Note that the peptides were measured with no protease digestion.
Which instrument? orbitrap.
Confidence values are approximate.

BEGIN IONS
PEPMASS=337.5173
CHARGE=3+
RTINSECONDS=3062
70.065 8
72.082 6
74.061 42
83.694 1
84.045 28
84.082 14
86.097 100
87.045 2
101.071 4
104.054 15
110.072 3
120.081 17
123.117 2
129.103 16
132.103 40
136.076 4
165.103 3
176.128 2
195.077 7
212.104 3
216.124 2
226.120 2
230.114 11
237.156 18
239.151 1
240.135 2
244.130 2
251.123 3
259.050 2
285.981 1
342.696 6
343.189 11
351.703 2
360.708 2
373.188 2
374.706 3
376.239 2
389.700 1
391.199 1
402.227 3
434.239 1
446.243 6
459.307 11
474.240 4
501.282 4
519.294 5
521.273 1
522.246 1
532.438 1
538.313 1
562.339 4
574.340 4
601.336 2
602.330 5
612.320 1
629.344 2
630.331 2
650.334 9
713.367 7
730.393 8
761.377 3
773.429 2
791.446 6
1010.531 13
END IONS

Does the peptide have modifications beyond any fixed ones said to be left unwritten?
No, nothing to report.

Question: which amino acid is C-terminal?
Leucine or isoleucine, L/I.

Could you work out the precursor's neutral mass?
Mass (neutral) 1009.530 Da, computed as (m/z − 1.00728) × 3.

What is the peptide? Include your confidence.
TQKDKFML [98%]

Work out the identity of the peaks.
132.103 [y1], 538.313 [y4], 230.114 [b2], 601.336 [b5], 374.706 [b6++], 521.273 [y4-NH3], 446.243 [y7-H2O++], 212.104 [b2-H2O], 730.393 [b6-H2O], 74.061 [a1], 244.130 [int KD], 391.199 [int DKF], 519.294 [int KDKF], 522.246 [int DKFM], 84.045 [immonium Q-NH3], 84.082 [immonium K-NH3], 86.097 [immonium L/I], 101.071 [immonium Q], 104.054 [immonium M], 120.081 [immonium F]

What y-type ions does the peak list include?
y1 and y4.

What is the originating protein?
Golgin subfamily A member 3 (GOLGA3, Q08378), residues 1342 to 1349.